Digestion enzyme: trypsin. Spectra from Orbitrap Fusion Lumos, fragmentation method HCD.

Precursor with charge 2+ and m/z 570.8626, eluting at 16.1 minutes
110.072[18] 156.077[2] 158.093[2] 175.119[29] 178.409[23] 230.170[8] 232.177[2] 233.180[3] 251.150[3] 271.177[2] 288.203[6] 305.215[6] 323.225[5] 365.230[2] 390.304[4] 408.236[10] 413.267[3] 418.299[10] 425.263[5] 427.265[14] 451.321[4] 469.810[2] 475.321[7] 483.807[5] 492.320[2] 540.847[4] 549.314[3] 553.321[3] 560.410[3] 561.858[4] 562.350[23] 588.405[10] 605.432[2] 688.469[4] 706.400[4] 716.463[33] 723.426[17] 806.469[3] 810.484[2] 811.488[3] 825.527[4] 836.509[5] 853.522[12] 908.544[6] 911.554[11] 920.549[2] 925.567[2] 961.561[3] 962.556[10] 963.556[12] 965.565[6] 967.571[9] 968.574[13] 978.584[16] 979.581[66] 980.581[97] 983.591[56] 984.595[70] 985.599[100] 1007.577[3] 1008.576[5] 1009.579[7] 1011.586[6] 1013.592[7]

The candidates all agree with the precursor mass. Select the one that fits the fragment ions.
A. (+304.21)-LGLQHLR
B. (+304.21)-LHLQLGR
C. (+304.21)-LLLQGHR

Answer: A
The b and y ion matches total 12 for A, 4 for B and 4 for C.

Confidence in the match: 99%
What each peak is:
| m/z | ion |
|---|---|
| 110.07 | imm(H) |
| 158.09 | y1-NH3 |
| 175.12 | y1 |
| 271.18 | y2-NH3 |
| 288.20 | y2 |
| 305.22 | whole tag |
| 390.30 | a1 |
| 408.24 | y3-NH3 |
| 418.30 | b1 |
| 425.26 | y3 |
| 427.27 | b5²⁺ |
| 475.32 | b2 |
| 483.81 | b6²⁺ |
| 553.32 | y4 |
| 560.41 | a3 |
| 561.86 | prec-H2O²⁺ |
| 562.35 | prec-NH3²⁺ |
| 588.41 | b3 |
| 688.47 | a4 |
| 706.40 | y6-NH3 |
| 716.46 | b4 |
| 723.43 | y6 |
| 825.53 | a5 |
| 853.52 | b5 |